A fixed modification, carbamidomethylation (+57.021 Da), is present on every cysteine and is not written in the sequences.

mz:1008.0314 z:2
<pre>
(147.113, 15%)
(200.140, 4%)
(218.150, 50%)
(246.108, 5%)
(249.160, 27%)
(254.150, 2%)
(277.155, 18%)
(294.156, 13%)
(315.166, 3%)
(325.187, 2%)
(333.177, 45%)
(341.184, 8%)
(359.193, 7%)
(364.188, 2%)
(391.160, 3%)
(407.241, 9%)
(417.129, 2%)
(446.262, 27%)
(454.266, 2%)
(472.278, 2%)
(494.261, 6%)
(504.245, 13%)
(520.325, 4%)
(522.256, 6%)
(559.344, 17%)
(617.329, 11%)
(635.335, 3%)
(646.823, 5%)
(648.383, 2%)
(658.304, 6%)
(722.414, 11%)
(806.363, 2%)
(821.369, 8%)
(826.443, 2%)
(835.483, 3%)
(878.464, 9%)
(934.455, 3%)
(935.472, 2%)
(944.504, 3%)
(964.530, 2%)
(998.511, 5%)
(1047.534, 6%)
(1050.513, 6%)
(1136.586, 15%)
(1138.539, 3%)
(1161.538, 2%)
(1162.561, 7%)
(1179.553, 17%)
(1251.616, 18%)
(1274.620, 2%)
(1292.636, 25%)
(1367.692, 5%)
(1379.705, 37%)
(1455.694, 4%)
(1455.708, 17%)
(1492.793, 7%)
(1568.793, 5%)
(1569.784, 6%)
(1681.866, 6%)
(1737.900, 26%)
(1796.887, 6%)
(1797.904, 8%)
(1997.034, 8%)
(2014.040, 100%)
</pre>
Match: LYSGTIKDGDEIYLIDAK as its M+1 isotope
Certainty: strong
PTMs: none
Residues the ladder does not order: L1-Y2, G4-T5
Assignments:
2014.040 → prec
218.150 → y2
333.177 → y3
1379.705 → y12
446.262 → y4
249.160 → a2
1737.900 → y16
1292.636 → b12
277.155 → b2
1251.616 → y11
1179.553 → b11
559.344 → y5
147.113 → y1
1136.586 → y10
504.245 → b5-H2O
722.414 → y6
617.329 → b6-H2O
878.464 → b8
1797.904 → b16 13C
1492.793 → y13
359.193 → SGTI internal
1796.887 → b16
494.261 → a5
522.256 → b5
1569.784 → b14 13C
1050.513 → b10
1681.866 → b15
998.511 → prec-H2O 2+
1568.793 → b14
246.108 → SGT internal
646.823 → b12 2+
1455.694 → b13
200.140 → y2-H2O
635.335 → b6
835.483 → y7
315.166 → y3-H2O
1274.620 → b12-H2O
364.188 → b3
417.129 → DGDE internal
964.530 → y8
1161.538 → b11-H2O
935.472 → b9

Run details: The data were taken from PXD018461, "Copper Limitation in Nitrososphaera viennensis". Sample species: Nitrososphaera viennensis EN76. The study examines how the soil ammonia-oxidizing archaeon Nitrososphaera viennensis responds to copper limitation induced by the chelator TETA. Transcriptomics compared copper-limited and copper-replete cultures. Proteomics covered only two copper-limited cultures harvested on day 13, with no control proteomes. Conditions of this sample: strain: EN76; material: cells; treatment: copper limitation (TETA chelator); time: 13 days; extract: TRIzol protein extract. The sample was digested using trypsin. Instrument used: Q Exactive Plus. Multiply charged fragments may be listed at their singly charged m/z, since the data were charge-deconvoluted.